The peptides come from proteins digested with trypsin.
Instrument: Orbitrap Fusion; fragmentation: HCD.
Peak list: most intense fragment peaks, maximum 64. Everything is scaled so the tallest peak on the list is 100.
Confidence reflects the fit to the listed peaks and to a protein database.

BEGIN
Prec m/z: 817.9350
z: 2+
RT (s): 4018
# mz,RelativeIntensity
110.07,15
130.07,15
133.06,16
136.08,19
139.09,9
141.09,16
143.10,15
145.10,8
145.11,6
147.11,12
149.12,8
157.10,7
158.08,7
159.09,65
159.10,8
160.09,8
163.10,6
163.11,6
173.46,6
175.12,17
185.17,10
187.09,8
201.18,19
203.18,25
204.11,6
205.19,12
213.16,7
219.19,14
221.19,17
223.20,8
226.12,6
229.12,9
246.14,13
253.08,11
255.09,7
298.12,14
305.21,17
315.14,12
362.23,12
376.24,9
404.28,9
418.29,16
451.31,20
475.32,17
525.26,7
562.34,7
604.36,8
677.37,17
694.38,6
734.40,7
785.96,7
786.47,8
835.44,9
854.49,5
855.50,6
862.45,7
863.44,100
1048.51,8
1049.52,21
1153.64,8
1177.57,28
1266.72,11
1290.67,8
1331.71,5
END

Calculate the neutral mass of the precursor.
1633.855 Da, calculated as (m/z − 1.00728) × 2.

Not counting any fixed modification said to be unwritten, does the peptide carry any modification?
Yes. Present: an iTRAQ 8-plex tag on the N-terminus.

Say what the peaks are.
863.44: b6, 159.09: imm(W), 1177.57: b8, 1049.52: b7, 475.32: b2, 677.37: b4, 133.06: y1, 246.14: y2, 362.23: b1, 229.12: y2-NH3, 1290.67: b9, 734.40: b5, 562.34: b3

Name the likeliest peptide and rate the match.
(itraq8)-GLSDGEWQLVLN (99%)

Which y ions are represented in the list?
y1 and y2.